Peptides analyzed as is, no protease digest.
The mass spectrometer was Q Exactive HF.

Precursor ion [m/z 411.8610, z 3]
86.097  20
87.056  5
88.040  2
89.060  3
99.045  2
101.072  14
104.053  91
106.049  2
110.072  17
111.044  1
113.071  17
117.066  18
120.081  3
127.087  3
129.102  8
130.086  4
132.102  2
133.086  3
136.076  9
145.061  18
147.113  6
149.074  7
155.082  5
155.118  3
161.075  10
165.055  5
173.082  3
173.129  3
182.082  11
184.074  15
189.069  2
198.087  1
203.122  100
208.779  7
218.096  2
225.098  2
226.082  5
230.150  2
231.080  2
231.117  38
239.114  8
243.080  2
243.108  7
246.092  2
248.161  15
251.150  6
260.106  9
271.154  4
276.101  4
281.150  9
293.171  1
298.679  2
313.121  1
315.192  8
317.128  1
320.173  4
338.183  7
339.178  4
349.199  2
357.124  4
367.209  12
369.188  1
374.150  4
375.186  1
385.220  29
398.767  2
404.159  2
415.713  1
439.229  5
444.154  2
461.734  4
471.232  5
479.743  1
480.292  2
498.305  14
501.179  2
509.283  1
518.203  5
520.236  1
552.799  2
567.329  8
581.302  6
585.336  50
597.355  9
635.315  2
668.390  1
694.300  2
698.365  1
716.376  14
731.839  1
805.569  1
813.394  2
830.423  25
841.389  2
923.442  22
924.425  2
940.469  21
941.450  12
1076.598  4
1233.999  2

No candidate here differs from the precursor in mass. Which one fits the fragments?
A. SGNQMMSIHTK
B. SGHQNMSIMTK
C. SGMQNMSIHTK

Best fit: C

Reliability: almost certain
Explained peaks:
immonium L/I	86.097
immonium N	87.056
immonium Q	101.072
immonium M	104.053
immonium H	110.072
a2	117.066
y1-H2O	129.102
y1-NH3	130.086
b2	145.061
y1	147.113
int(GM-CO)	161.075
int(GM)	189.069
int(NM-CO)	218.096
y2-H2O	230.150
int(HT)	239.114
int(QN)	243.108
int(NM)	246.092
y2	248.161
int(IH)	251.150
int(MQ)	260.106
b3	276.101
y5²⁺	293.171
int(GMQ)	317.128
int(SIH-H2O)	320.173
int(SIH)	338.183
y3-H2O	367.209
int(MQN)	374.150
y3	385.220
b4	404.159
y7²⁺	415.713
int(SIHT)	439.229
y8-NH3²⁺	471.232
y8²⁺	479.743
y4-H2O	480.292
y4	498.305
b5-NH3	501.179
b5	518.203
y5-H2O	567.329
y5	585.336
y6-H2O	698.365
y6	716.376
y7-NH3	813.394
y7	830.423
y8-H2O	940.469
y8-NH3	941.450